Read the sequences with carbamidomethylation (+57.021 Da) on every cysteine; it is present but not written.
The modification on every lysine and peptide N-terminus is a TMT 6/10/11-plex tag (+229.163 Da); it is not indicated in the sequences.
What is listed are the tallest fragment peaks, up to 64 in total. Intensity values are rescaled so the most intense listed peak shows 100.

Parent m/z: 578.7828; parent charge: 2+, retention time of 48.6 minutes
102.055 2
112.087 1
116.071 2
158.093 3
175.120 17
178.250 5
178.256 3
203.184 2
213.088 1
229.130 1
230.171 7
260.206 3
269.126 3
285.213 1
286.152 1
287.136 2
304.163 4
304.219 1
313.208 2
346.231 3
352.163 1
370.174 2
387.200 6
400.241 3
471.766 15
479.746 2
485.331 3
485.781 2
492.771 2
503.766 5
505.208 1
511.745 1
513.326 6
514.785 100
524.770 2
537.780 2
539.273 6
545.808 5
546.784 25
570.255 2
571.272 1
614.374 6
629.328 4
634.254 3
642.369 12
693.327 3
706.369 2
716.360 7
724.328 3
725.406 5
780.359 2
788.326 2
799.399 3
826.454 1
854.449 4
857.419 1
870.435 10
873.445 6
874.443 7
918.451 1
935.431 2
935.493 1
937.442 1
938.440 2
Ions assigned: 175.120 (y1 +R) | 304.163 (y2 +E) | 693.327 (y5 +LEM(+15.99)) | 780.359 (y6 +S) | 706.369 (b4) | 158.093 (y1-NH3) | 286.152 (y2-H2O) | 287.136 (y2-NH3) | 387.200 (y3-CH4SO) | 629.328 (y5-CH4SO) | 716.360 (y6-CH4SO) | 400.241 (b2-CH4SO) | 513.326 (b3-CH4SO) | 642.369 (b4-CH4SO) | 918.451 (b6-CH4SO) | 546.784 (parent-CH4SO++) | 102.055 (immonium E) | 112.087 (immonium R-NH3) | 230.171 (tag ion)
Interpretation: M(+15.99)SLEM(+15.99)ER
How sure: 90%
Molecular formula: C43[13C]4H82N11[15N]O17S2; Explained intensity: 32%; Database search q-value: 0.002; Neutral mass: 1155.551 Da

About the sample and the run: Sample origin: Desulfitobacterium hafniense DCB-2. The sample: strain: DCB-2; material: cells; extract: OFF-Gel peptide fraction; fraction: 02. The sample was digested using trypsin. Tandem mass spectra were obtained on Orbitrap Fusion Lumos by means of HCD fragmentation.